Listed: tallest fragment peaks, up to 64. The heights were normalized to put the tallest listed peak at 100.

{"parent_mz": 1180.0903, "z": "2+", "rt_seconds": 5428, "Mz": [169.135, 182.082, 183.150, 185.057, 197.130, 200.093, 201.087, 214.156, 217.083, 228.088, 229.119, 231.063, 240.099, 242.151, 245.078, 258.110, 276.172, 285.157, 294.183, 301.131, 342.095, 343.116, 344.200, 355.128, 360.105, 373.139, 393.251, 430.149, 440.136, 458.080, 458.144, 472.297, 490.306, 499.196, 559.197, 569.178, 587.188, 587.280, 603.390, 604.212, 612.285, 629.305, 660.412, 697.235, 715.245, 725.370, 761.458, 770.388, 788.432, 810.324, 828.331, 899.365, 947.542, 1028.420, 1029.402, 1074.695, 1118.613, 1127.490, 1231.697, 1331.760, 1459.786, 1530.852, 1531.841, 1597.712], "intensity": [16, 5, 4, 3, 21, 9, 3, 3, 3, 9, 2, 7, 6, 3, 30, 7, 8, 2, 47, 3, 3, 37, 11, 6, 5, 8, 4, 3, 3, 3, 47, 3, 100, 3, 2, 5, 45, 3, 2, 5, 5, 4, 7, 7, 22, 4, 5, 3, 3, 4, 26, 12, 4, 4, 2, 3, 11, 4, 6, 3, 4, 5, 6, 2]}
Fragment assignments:
m/z 294.183: y2
m/z 393.251: y3
m/z 490.306: y4
m/z 603.390: y5
m/z 660.412: y6
m/z 761.458: y7
m/z 947.542: y8
m/z 1118.613: y10
m/z 1231.697: y11
m/z 1459.786: y13
m/z 1530.852: y14
m/z 229.119: b2
m/z 276.172: y2-H2O
m/z 472.297: y4-H2O
m/z 285.157: internal LGN
m/z 342.095: internal DDE-H2O
m/z 344.200: internal PVF
m/z 355.128: internal DEQ-H2O
m/z 360.105: internal DDE
m/z 373.139: internal DEQ
Call: EVDDEQIAEVLGNWTGIPVFK - 90%
Modifications: none; Chemical formula: C107H163N25O35; Share of listed intensity explained: 38%; Cleavages seen: 12 of 20; Species: Mycolicibacterium smegmatis; Observed mass: 2358.166 Da; Termini: one end was not made by the enzyme; Order not fixed by the main ion series: E1-V2, D3-I7, E9-V10, G12-N13, F20-K21

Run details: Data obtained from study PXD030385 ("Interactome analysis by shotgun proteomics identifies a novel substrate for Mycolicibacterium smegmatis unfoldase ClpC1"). Material from Mycolicibacterium smegmatis MC2 155 was analysed. Conditions of this sample: strain: MC2155; treatment: anti-FLAG co-immunoprecipitation. Peptides were produced with trypsin as the protease. The instrument in this experiment was Q Exactive.